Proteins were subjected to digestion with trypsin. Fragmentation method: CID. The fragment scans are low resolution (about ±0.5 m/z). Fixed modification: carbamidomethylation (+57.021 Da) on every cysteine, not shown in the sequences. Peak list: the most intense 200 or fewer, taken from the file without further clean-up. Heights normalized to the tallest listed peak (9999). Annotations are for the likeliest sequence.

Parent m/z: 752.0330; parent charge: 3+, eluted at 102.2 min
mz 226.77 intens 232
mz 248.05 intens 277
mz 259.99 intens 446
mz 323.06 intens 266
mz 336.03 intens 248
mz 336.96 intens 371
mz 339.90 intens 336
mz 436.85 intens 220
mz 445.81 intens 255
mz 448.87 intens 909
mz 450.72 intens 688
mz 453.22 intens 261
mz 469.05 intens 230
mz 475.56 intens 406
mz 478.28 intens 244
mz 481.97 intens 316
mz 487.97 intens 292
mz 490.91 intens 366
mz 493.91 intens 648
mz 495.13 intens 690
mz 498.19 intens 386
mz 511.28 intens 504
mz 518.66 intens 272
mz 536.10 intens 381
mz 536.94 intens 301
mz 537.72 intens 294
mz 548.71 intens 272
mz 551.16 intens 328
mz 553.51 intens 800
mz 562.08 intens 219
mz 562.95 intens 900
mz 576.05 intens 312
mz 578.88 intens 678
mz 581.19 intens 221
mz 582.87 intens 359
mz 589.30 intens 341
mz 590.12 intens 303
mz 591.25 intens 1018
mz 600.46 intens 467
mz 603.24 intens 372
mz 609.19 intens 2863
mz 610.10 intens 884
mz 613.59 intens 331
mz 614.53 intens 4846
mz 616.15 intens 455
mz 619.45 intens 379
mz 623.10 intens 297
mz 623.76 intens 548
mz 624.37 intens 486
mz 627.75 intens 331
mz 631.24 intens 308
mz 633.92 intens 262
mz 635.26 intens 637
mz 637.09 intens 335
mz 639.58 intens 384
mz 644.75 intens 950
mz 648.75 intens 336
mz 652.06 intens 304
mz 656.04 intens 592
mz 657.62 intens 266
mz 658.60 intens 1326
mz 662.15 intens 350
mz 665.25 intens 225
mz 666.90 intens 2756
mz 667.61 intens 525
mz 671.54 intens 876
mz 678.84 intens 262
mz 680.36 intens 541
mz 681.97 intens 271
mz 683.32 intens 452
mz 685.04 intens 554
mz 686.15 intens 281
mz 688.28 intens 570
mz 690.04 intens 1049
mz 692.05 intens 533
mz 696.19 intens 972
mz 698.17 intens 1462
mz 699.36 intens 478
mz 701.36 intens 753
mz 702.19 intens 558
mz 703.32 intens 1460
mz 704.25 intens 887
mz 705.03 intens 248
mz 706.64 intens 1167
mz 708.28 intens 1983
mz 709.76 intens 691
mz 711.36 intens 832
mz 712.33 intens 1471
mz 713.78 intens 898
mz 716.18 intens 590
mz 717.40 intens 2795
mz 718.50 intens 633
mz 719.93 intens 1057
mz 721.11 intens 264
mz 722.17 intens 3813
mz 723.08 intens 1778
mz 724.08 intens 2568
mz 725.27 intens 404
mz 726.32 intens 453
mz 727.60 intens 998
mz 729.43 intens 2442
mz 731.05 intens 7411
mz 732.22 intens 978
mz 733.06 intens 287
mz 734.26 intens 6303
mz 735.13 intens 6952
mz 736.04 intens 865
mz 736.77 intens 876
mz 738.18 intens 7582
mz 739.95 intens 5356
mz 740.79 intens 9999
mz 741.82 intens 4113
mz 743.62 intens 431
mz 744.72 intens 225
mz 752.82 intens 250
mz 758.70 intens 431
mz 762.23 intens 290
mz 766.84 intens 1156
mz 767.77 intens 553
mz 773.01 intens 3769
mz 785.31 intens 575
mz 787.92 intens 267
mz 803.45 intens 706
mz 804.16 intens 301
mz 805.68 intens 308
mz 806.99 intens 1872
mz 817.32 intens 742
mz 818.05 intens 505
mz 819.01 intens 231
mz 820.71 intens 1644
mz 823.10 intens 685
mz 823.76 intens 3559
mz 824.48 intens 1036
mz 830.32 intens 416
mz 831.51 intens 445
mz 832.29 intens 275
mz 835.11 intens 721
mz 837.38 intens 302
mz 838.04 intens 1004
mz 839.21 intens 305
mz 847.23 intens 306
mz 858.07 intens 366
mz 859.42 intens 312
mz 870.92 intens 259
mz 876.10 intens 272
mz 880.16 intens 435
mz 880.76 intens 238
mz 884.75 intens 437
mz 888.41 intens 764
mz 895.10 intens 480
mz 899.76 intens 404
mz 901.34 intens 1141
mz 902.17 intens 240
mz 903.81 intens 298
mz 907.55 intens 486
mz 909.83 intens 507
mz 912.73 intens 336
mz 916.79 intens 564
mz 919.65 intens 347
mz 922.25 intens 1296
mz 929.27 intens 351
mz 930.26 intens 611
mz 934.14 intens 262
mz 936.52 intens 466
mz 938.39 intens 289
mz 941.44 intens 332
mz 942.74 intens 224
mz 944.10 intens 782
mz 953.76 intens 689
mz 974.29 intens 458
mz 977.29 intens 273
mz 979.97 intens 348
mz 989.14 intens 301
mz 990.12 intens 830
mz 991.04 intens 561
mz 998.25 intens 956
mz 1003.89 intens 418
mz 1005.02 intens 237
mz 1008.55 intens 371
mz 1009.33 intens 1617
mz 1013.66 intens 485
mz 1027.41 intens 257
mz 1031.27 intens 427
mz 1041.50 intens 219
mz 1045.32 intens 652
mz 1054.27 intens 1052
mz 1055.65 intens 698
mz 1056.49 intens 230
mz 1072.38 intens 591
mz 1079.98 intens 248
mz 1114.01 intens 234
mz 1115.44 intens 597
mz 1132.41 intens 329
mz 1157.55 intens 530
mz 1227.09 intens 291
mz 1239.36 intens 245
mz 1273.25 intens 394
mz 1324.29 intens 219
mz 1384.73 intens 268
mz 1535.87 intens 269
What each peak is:
ion	m/z
y2	248.05
y5	609.19
y6	722.17
y8	922.25
y9	1009.33
y18(2+)	998.25
b2	259.99
b6	688.28
b8	930.26
b10	1132.41
b12(2+)	666.90
b14(2+)	766.84
b15(2+)	823.76
b19(2+)	1054.27
y5-18	591.25
b11-18(2+)	614.53
y5+i	610.10
y6+i	723.08
Leading candidate: VCSIDLEIDSLSSLLDDMTK, 90%
Modified residues: only the fixed ones
Error: +0.7 ppm
Matched intensity: 17%
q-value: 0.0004
Precursor neutral mass: 2253.077 Da
Order not fixed by the main ion series: V1-C2, S3-L6, E7-I8, D9-S10, S13-L14, D16-M18